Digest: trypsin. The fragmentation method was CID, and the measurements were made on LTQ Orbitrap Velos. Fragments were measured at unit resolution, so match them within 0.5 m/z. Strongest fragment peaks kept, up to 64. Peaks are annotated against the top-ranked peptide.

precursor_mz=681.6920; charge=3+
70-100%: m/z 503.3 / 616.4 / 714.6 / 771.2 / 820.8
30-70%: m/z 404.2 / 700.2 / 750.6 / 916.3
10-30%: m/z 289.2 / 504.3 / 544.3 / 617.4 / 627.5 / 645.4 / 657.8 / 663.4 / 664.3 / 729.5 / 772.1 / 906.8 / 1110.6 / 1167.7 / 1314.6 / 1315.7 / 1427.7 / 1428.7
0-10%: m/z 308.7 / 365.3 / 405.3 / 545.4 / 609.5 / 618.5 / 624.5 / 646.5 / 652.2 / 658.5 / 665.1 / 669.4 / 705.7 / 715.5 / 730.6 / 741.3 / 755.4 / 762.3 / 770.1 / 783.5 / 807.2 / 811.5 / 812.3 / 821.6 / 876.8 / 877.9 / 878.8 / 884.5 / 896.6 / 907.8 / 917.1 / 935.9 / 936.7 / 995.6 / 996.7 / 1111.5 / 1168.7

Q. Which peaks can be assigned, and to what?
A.
y3 +GGR	289.2
y4 +D	404.2
y5 +V	503.3
y6 +I	616.4
y6²⁺	308.7
y7 +I	729.5
y7²⁺	365.3
y12²⁺	700.2
y13²⁺ +T	750.6
y14²⁺ +L	807.2
y16²⁺ +SM	916.3
b5	544.3
b6 +T	645.4
b10	1167.7
b11 +F	1314.6
b11²⁺	657.8
b12 +I	1427.7
b12²⁺	714.6
b13²⁺ +I	771.2
b14²⁺ +V	820.8
b16²⁺ +DG	906.8
b6-H2O	627.5
b14-H2O²⁺	811.5
y4 13C	405.3
y5 13C	504.3
b5 13C	545.4
y6 13C	617.4
b6 13C	646.5
y7 13C	730.6
b10 13C	1168.7
b11 13C	1315.7
b12 13C	1428.7

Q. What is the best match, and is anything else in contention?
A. IVSMLTPFYDFIIVDGGR
Probability: 99%